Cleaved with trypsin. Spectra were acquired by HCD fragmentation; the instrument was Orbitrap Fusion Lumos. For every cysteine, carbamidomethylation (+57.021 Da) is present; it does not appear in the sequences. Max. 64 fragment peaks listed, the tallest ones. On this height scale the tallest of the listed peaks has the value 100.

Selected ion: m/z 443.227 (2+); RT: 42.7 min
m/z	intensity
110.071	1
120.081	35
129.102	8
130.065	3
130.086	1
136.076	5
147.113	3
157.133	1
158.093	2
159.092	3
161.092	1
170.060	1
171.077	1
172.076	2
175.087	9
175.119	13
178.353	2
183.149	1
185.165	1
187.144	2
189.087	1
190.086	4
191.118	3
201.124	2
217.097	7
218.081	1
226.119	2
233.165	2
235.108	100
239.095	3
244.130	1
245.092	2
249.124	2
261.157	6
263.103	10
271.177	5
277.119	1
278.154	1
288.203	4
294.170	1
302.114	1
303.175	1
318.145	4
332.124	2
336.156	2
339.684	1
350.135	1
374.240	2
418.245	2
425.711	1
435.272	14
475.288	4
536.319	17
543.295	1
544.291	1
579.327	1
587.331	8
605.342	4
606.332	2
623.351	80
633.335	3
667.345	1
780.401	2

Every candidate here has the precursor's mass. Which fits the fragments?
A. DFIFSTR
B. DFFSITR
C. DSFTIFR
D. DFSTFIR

The answer is DFSTFIR, option D. Matched b and y fragment ions: 3 for A, 3 for B, 4 for C and 7 for D.

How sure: secure
Matched peaks: {"175.119": "y1", "288.203": "y2", "435.272": "y3", "536.319": "y4", "623.351": "y5", "263.103": "b2", "350.135": "b3", "158.093": "y1-NH3", "271.177": "y2-NH3", "418.245": "y3-NH3", "605.342": "y5-H2O", "303.175": "y5-H2O 2+", "245.092": "b2-H2O", "332.124": "b3-H2O", "235.108": "a2", "161.092": "internal ST-CO", "171.077": "internal ST-H2O", "189.087": "internal ST", "249.124": "internal TF", "318.145": "internal FST-H2O", "336.156": "internal FST", "120.081": "immonium F"}